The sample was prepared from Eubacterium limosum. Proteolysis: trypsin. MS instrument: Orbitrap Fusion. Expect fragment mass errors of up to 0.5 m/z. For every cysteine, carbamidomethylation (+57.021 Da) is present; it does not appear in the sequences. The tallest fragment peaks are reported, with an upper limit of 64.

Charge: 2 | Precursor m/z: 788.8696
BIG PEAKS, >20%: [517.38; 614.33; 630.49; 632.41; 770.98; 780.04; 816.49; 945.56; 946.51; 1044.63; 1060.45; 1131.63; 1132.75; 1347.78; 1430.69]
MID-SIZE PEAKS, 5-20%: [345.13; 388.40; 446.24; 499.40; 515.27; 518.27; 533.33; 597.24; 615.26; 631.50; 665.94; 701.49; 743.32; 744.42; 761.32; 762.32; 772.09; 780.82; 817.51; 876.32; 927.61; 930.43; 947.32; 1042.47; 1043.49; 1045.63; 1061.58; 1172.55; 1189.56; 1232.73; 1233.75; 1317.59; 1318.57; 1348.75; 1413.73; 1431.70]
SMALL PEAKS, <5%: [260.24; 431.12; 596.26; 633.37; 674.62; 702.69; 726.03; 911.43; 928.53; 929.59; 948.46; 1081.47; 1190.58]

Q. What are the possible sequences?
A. NDDTSVEDALEQLK
Probability correct: 99%

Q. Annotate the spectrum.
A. 260.24 -> y2, 388.40 -> y3, 517.38 -> y4, 630.49 -> y5, 701.49 -> y6, 816.49 -> y7, 945.56 -> y8, 1044.63 -> y9, 1131.63 -> y10, 1232.73 -> y11, 1347.78 -> y12, 674.62 -> y12(2+), 345.13 -> b3, 446.24 -> b4, 533.33 -> b5, 632.41 -> b6, 761.32 -> b7, 876.32 -> b8, 1060.45 -> b10, 1189.56 -> b11, 1317.59 -> b12, 1430.69 -> b13, 499.40 -> y4-H2O, 927.61 -> y8-H2O, 515.27 -> b5-H2O, 614.33 -> b6-H2O, 743.32 -> b7-H2O, 930.43 -> b9-NH3, 1042.47 -> b10-H2O, 1043.49 -> b10-NH3, 1172.55 -> b11-NH3, 1413.73 -> b13-NH3, 780.04 -> precursor-H2O(2+), 518.27 -> y4 M+1, 631.50 -> y5 M+1, 633.37 -> b6 M+1, 817.51 -> y7 M+1, 946.51 -> y8 M+1, 1045.63 -> y9 M+1, 1061.58 -> b10 M+1, 1132.75 -> y10 M+1, 1190.58 -> b11 M+1, 1233.75 -> y11 M+1, 1318.57 -> b12 M+1, 1348.75 -> y12 M+1, 1431.70 -> b13 M+1

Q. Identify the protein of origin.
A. 1-(5-phosphoribosyl)-5-amino-4-imidazole-carboxylate carboxylase (B2M23_01615, A0AAC9QRC4), residues 15 to 28 (shared; other genes: 1).

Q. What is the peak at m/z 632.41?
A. At m/z 632.41 the ion is b6, which denotes the first 6 residues (NDDTSV), charge 1+.